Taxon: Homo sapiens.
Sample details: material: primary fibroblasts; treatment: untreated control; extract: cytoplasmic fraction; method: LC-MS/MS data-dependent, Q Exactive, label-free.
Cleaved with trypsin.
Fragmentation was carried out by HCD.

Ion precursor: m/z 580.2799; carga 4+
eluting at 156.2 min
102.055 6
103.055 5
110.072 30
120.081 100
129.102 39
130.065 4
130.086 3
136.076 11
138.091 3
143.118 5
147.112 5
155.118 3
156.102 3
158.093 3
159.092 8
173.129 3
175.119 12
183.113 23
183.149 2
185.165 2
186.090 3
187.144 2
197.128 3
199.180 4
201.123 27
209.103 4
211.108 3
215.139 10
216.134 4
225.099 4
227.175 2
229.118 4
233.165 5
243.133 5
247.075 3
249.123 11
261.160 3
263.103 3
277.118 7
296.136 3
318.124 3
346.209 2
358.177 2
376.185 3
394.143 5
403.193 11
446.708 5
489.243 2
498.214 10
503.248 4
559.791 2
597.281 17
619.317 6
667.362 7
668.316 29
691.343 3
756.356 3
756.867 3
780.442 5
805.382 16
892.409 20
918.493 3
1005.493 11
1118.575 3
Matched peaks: [(175.119, "y1 +R"), (498.214, "y3 +YC(cam)"), (597.281, "y4 +V"), (668.316, "y5 +A"), (805.382, "y6 +H"), (403.193, "y6^2"), (892.409, "y7 +S"), (446.708, "y7^2"), (1005.493, "y8 +L"), (503.248, "y8^2"), (1118.575, "y9 +I"), (559.791, "y9^2"), (756.356, "y12^2 +MDF"), (229.118, "b2 +EV"), (376.185, "b3 +F"), (158.093, "y1-NH3"), (318.124, "y2-NH3"), (211.108, "b2-H2O"), (358.177, "b3-H2O"), (102.055, "a1"), (201.123, "a2"), (199.180, "int(IL-CO)"), (209.103, "int(HA)"), (216.134, "int(SK)"), (225.099, "int(SH)"), (227.175, "int(IL)"), (233.165, "int(FI-CO)"), (247.075, "int(MD)"), (249.123, "int(FE-CO)"), (261.160, "int(FI)"), (263.103, "int(DF)"), (277.118, "int(FE)"), (296.136, "int(SHA)"), (394.143, "int(MDF)"), (110.072, "immonium H"), (120.081, "immonium F"), (136.076, "immonium Y")]
Peptide call: EVFESSKMDFILSHAVYC(cam)R (99%)
Mods: carbamidomethylation on C18 | Chemical formula: C103H156N26O31S2 | Theoretical neutral mass: 2317.0871 Da | Mass error: +1.5 ppm | Intensity explained: 70% | Cleavages seen: 11 of 18 | Protein match: UDP-glucose:glycoprotein glucosyltransferase 1 (UGGT1, Q9NYU2) | Measured neutral mass: 2317.090 Da